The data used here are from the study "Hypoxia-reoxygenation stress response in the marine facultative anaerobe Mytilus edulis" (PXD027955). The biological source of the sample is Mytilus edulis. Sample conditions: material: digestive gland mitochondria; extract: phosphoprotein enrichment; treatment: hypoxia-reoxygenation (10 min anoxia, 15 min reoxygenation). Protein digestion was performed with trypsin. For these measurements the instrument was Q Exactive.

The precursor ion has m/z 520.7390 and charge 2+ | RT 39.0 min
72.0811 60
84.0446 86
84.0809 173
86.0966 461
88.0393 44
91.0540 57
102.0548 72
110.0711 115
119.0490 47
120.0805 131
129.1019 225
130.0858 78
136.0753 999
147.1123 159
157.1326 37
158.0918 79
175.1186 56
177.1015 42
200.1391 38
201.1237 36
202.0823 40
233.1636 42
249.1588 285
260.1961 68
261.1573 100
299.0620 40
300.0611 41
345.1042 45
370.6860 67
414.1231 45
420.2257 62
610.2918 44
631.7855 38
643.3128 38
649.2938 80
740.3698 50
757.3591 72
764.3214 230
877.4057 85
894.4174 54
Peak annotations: 147.1123 (y1) | 420.2257 (y3) | 649.2938 (y5) | 764.3214 (y6) | 877.4057 (y7) | 129.1019 (y1-H2O) | 130.0858 (y1-NH3) | 249.1588 (a2) | 345.1042 (int DND) | 72.0811 (immonium V) | 84.0809 (immonium K-NH3) | 86.0966 (immonium L/I) | 88.0393 (immonium D) | 136.0753 (immonium Y)
Suggested sequence: YLDNDC[Propionamide]VK
Probability: 0.75
Other possibilities: none of these (0.25)
Measured neutral mass: 1039.463 Da